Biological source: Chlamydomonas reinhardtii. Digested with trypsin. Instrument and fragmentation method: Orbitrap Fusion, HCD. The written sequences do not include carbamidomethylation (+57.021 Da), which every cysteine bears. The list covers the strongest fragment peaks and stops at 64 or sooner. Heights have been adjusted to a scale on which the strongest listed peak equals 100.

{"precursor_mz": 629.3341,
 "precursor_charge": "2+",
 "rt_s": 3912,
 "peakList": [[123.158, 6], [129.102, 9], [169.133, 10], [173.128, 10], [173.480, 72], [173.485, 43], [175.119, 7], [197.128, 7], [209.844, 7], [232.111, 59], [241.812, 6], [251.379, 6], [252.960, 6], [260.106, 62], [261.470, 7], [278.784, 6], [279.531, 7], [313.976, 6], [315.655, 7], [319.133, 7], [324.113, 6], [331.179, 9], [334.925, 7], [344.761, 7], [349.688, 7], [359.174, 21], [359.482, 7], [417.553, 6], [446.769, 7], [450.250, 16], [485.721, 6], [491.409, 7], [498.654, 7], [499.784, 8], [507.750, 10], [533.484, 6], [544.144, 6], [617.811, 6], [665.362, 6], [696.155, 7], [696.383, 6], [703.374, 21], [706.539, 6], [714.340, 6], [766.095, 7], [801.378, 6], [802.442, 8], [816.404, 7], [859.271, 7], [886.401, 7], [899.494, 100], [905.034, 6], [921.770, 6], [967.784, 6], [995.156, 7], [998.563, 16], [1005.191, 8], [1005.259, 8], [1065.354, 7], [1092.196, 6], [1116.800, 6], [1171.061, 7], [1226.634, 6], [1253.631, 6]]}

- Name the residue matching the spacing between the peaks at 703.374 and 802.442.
  The distance between the peaks is 99.068, which fits the residue mass of valine (V), 99.068.

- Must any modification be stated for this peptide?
  The answer is no.

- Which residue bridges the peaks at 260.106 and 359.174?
  The difference is 99.068, which corresponds to valine (V), residue mass 99.068.

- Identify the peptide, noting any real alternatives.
  CVVPVIENTAR
Reliability: confident

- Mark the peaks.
  175.119 is y1 | 703.374 is y6 | 802.442 is y7 | 899.494 is y8 | 450.250 is y8++ | 998.563 is y9 | 499.784 is y9++ | 260.106 is b2 | 359.174 is b3 | 232.111 is a2 | 331.179 is a3 | 169.133 is VP-CO internal | 197.128 is VP internal

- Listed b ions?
  b2 and b3.

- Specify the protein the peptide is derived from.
  Probable bifunctional methylthioribulose-1-phosphate dehydratase/enolase-phosphatase E1 (CHLRE_01g016528v5, A0A2K3E5R9), residues 145 to 155.

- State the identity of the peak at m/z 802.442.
  m/z 802.442 represents y7, namely the last 7 residues (VIENTAR), charge 1+.

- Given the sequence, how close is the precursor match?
  Compared with the calculated m/z (629.3346), the error amounts to -0.8 ppm.